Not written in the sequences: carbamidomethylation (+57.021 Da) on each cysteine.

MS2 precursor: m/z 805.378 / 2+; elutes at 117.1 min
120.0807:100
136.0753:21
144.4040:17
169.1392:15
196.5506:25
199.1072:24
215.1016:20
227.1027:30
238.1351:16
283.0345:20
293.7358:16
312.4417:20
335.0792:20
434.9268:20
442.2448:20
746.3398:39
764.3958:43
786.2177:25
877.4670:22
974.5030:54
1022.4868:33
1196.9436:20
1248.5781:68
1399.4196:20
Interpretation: [Acetyl]-ATFPEYIAQNEER 90%
Calculated monoisotopic mass: 1608.7420 Da
From protein: Protein transport protein SEC23 (sec23a, A0A671YHF0)
Taxon: Sparus aurata
Order not fixed by the main ion series: A1-T2, P4-E5, Y6-I7, A8-R13
Labelled peaks: 120.08 Imm-F, 136.08 Imm-Y, 215.10 b2, 746.34 y6, 1022.49 y8, 1248.58 y10

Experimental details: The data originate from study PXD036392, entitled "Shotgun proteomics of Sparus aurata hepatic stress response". The sample originates from Sparus aurata. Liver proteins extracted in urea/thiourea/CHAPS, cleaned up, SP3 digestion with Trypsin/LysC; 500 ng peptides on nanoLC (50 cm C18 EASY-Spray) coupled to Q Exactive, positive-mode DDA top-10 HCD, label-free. Sample conditions: material: liver; trial: overcrowding; time: 54 days. The sample was digested using trypsin. Instrument: Q Exactive.